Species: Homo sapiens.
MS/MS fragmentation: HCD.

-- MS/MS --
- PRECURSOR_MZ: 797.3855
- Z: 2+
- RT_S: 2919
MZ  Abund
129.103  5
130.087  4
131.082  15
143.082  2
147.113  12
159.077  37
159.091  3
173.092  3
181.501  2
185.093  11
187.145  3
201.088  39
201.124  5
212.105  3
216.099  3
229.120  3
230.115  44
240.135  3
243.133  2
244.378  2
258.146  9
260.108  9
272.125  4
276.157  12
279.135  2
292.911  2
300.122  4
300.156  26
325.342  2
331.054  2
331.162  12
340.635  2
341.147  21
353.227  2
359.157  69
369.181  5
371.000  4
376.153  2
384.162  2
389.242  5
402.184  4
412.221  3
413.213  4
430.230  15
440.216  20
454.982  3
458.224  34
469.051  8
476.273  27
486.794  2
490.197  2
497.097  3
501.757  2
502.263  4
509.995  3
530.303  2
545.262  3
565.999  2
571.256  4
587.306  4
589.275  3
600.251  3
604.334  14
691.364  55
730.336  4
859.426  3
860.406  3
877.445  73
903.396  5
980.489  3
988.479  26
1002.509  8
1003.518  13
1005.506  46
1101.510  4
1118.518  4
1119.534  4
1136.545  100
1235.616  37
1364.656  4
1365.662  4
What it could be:
  SAAEVMQWSQSLEK	99%
Formula: C68H108N18O24S
Precursor mass error: +3.8 ppm
Protein: Regulator of G-protein signaling 1 (RGS1, Q08116)
Protein positions: 75-88
Protein's organism: Homo sapiens
Order not shown by the fragments: S1-A2
Annotation: y1-H2O 129.10, y1-NH3 130.09, a2 131.08, int(AA) 143.08, y1 147.11, b2 159.08, imm. W 159.09, int(AE-CO) 173.09, int(AE) 201.09, int(SL) 201.12, b3-H2O 212.11, int(SQ) 216.10, int(EV) 229.12, b3 230.12, int(LE) 243.13, y2-H2O 258.15, int(MQ) 260.11, int(AAE) 272.13, y2 276.16, int(AEV) 300.16, a4 331.16, b4-H2O 341.15, b4 359.16, y3 389.24, a5 430.23, b5-H2O 440.22, b5 458.22, y4 476.27, b6-H2O 571.26, y5-NH3 587.31, y5 604.33, y6 691.36, y7 877.45, y8-NH3 988.48, y8 1005.51, y9 1136.55, y10 1235.62, y11 1364.66, y11 isotope 1365.66